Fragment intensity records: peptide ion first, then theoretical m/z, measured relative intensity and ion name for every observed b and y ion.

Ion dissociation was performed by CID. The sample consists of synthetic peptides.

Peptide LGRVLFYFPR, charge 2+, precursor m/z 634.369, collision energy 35
[1154.65, 2] "y9"
[1097.63, 2] "y8"
[1093.62, 151] "b9"
[996.57, 1000] "b8"
[941.52, 733] "y7"
[849.50, 338] "b7"
[842.46, 655] "y6"
[729.37, 606] "y5"
[686.43, 132] "b6"
[582.30, 307] "y4"
[577.83, 139] "y9 2+"
[549.32, 91] "y8 2+"
[547.31, 21] "b9 2+"
[539.37, 95] "b5"
[498.79, 63] "b8 2+"
[471.27, 7] "y7 2+"
[426.28, 44] "b4"
[425.25, 25] "b7 2+"
[419.24, 171] "y3"
[365.19, 12] "y5 2+"
[327.21, 251] "b3"
[272.17, 148] "y2"
[270.19, 11] "b5 2+"

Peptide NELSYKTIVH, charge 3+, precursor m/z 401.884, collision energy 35
[949.50, 1] "b8"
[847.47, 1] "y7"
[836.41, 1] "b7"
[760.44, 4] "y6"
[607.27, 4] "b5"
[597.37, 9] "y5"
[545.30, 177] "y9 2+"
[480.78, 1000] "y8 2+"
[475.25, 23] "b8 2+"
[469.28, 154] "y4"
[444.21, 20] "b4"
[424.24, 334] "y7 2+"
[380.72, 282] "y6 2+"
[368.23, 106] "y3"
[368.19, 106] "b6 2+"
[357.18, 59] "b3"
[299.19, 31] "y5 2+"
[255.15, 58] "y2"
[244.09, 201] "b2"
[235.14, 39] "y4 2+"
[156.08, 247] "y1"
[128.08, 3] "y2 2+"

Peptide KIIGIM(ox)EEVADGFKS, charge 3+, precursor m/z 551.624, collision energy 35
[1419.72, 19] "b13"
[1298.59, 1] "y12"
[1272.65, 2] "b12"
[1215.63, 1] "b11"
[1128.49, 1] "y10"
[1100.60, 2] "b10"
[1029.56, 14] "b9"
[981.45, 12] "y9"
[930.50, 26] "b8"
[852.41, 9] "y8"
[801.45, 15] "b7"
[774.41, 1000] "b14 2+"
[762.88, 14] "y14 2+"
[723.37, 52] "y7"
[710.36, 314] "b13 2+"
[706.34, 22] "y13 2+"
[672.41, 15] "b6"
[649.80, 32] "y12 2+"
[636.83, 36] "b12 2+"
[624.30, 156] "y6"
[621.29, 7] "y11 2+"
[608.32, 103] "b11 2+"
[564.75, 78] "y10 2+"
[553.26, 1] "y5"
[550.80, 1] "b10 2+"
[525.38, 120] "b5"
[515.29, 292] "b9 2+"
[491.23, 13] "y9 2+"
[465.75, 66] "b8 2+"
[438.23, 68] "y4"
[426.71, 7] "y8 2+"
[412.29, 7] "b4"
[401.23, 15] "b7 2+"
[381.21, 14] "y3"
[362.19, 15] "y7 2+"
[355.27, 40] "b3"
[336.71, 21] "b6 2+"
[312.65, 11] "y6 2+"
[277.13, 9] "y5 2+"
[263.19, 2] "b5 2+"
[242.19, 12] "b2"
[234.14, 39] "y2"
[191.11, 2] "y3 2+"
[178.14, 1] "b3 2+"

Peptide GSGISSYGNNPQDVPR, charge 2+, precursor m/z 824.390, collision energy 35
[1503.72, 2] "y14"
[1473.66, 20] "b15"
[1446.70, 1] "y13"
[1376.61, 642] "b14"
[1333.61, 352] "y12"
[1277.54, 414] "b13"
[1246.58, 291] "y11"
[1162.51, 69] "b12"
[1159.55, 365] "y10"
[1034.45, 18] "b11"
[996.49, 918] "y9"
[939.46, 182] "y8"
[937.40, 215] "b10"
[825.42, 1] "y7"
[795.88, 28] "y15 2+"
[752.36, 109] "y14 2+"
[723.85, 29] "y13 2+"
[711.38, 1000] "y6"
[709.32, 24] "b8"
[667.31, 184] "y12 2+"
[652.29, 79] "b7"
[623.79, 41] "y11 2+"
[614.33, 49] "y5"
[580.28, 40] "y10 2+"
[498.75, 6] "y9 2+"
[489.23, 35] "b6"
[486.27, 168] "y4"
[470.24, 5] "y8 2+"
[402.20, 38] "b5"
[371.24, 364] "y3"
[315.17, 34] "b4"
[272.17, 581] "y2"